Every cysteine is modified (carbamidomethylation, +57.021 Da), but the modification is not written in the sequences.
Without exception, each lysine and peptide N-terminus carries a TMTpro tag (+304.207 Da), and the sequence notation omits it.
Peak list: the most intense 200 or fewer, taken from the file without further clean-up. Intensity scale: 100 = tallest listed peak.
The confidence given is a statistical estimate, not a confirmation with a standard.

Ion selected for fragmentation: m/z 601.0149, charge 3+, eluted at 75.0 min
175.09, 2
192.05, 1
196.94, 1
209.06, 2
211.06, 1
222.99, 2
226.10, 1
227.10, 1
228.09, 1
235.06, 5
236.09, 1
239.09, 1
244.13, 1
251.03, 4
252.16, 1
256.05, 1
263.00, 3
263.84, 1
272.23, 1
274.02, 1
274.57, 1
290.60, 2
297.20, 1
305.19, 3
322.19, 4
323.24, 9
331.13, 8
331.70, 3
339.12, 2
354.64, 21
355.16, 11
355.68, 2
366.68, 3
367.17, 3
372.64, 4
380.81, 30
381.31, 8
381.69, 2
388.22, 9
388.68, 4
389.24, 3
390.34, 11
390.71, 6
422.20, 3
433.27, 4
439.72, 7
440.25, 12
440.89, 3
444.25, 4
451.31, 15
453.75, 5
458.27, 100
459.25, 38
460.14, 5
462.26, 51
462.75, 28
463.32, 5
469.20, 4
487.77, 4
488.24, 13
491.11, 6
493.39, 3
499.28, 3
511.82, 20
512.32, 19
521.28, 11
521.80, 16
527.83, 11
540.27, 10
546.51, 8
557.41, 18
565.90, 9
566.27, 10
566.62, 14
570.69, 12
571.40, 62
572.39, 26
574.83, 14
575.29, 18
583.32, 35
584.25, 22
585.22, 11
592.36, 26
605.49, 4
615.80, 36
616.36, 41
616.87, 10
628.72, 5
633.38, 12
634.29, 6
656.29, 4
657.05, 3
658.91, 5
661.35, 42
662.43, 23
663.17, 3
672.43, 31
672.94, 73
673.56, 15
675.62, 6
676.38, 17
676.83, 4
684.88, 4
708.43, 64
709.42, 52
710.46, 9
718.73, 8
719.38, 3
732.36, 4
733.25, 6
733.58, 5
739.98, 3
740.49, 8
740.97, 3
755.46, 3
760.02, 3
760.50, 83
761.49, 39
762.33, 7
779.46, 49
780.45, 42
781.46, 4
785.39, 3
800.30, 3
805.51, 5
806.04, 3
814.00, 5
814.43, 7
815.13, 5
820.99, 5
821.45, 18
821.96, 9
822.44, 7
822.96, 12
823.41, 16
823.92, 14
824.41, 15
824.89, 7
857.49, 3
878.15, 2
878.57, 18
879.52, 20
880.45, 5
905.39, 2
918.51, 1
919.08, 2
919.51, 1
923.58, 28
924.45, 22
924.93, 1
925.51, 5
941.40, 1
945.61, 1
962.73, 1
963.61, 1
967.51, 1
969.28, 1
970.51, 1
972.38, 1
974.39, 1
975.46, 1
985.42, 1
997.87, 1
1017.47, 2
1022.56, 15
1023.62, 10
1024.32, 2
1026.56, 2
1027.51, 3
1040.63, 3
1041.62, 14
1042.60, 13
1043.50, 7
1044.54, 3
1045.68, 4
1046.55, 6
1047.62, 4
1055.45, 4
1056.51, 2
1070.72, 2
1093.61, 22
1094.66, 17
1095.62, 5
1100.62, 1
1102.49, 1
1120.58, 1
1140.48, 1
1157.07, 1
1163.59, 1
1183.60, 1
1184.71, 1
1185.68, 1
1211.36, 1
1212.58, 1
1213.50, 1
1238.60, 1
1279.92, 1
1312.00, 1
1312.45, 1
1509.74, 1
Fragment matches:
ion	m/z
y4	458.27
y5	571.40
y6	708.43
y7	779.46
y7^2	390.34
y8	878.57
y9	1041.62
y9^2	521.28
b4	661.35
b5	760.50
b6	923.58
b6^2	462.26
b7	1022.56
b7^2	511.82
b8	1093.61
b9^2	615.80
b10^2	672.43
b13^2	814.00
a4	633.38
b5^2 or y10^3	380.81
y4-18 or y8^2	440.25
y4 iso1	459.25
b4 iso1	662.43
b5 iso1	761.49
b7 iso1	1023.62
b8 iso1	1094.66
Leading candidate: GEVAVYVAHLPSVR
Confidence: 0.99
Alternative assignments: n/a
Molecular formula: C76[13C]7H134N20[15N]2O22
Precursor mass error: +0.6 ppm
Share of listed intensity explained: 42%
Bonds covered: 8 of 13
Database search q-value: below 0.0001
From protein: Putative membrane protein (KY5_2251c, A0A291Q6C3)
Location: 218-231
Protein's organism: Streptomyces formicae
Order not shown by the fragments: G1-A4, P11-V13

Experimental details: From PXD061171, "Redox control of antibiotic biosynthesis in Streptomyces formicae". The sample derives from Streptomyces formicae. Conditions of this sample: material: whole-cell biomass; medium: SFM agar; time: 5 days growth. The enzyme used for digestion was trypsin. Instrument: Orbitrap Eclipse (fragmentation by CID). Fragments were measured at unit resolution, so match them within 0.5 m/z.